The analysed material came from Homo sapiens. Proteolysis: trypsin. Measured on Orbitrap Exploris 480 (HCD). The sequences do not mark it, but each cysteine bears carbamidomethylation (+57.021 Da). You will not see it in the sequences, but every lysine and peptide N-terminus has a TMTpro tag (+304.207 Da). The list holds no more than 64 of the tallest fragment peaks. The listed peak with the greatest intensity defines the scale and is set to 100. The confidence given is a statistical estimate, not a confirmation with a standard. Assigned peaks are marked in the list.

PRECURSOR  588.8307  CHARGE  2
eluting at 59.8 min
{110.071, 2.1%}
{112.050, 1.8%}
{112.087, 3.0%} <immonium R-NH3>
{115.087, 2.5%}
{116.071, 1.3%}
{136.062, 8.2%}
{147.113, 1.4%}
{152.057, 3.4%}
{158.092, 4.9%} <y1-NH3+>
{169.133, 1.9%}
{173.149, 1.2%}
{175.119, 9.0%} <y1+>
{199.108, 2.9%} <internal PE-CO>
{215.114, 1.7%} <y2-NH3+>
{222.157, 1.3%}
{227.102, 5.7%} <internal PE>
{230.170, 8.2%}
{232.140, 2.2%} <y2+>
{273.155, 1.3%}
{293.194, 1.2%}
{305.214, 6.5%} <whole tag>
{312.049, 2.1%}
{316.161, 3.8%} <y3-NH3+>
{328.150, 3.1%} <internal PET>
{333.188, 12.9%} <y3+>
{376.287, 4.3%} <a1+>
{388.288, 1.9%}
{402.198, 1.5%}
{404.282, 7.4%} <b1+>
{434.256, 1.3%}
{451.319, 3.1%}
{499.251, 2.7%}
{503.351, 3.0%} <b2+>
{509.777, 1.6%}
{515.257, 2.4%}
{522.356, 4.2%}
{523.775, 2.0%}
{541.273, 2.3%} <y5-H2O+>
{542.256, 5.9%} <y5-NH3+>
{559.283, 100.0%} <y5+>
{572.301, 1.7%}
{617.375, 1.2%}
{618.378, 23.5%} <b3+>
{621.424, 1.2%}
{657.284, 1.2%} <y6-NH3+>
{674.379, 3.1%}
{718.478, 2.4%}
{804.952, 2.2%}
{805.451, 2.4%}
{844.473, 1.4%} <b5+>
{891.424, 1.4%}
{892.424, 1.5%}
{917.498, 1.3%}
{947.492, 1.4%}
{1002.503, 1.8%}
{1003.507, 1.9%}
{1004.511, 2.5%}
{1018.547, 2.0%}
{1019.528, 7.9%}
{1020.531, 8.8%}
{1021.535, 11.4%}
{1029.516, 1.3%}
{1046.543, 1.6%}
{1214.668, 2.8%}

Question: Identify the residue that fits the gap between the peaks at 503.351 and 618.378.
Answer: The match is aspartate (D): gap 115.027, residue mass 115.027.

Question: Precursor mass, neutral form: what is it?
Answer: 1175.647 Da, from (m/z − 1.00728) × 2.

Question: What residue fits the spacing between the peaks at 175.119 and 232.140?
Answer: The peaks are 57.021 apart, matching glycine (G) with residue mass 57.021.

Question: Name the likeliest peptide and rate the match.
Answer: {"VVDPETGR": "99%"}
Probable second peptide in the scan: ERTPEEPVAK [z=3] - 451.319 (y1+); 522.356 (y2+); 621.424 (y3+); 718.478 (y4+); 917.498 (b5+); 1046.543 (b6+)